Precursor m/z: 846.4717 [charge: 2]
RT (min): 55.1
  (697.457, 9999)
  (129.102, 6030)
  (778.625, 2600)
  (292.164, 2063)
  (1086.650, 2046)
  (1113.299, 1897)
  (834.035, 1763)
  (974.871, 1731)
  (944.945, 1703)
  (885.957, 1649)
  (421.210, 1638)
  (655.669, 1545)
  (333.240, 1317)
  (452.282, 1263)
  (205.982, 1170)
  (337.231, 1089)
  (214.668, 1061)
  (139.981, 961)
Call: YKEGQFIEPGALIVK
Match confidence: probable, 90%
Next best: none found
Calculated monoisotopic mass: 1690.9294 Da | Precursor error: -0.3 ppm | Share of listed intensity explained: 52% | Cleavages seen: 4 of 14 | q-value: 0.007 | Protein: Uncharacterized protein (GSPATT00001876001, A0D718) | Protein positions: 649-663 | Protein's organism: Paramecium tetraurelia | Observed mass: 1690.929 Da | Stretches of unproven order: Y1-K2, G4-Q5, F6-E8, P9-K15
Matched peaks:
y1-H2O 129.10
b2 292.16
b3 421.21
y7 697.46
y10 1086.65

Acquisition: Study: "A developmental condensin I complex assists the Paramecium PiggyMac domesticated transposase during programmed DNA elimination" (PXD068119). Sample origin: Paramecium tetraurelia. The digesting enzyme was trypsin. The experiment used timsTOF Pro 2 as its mass spectrometer.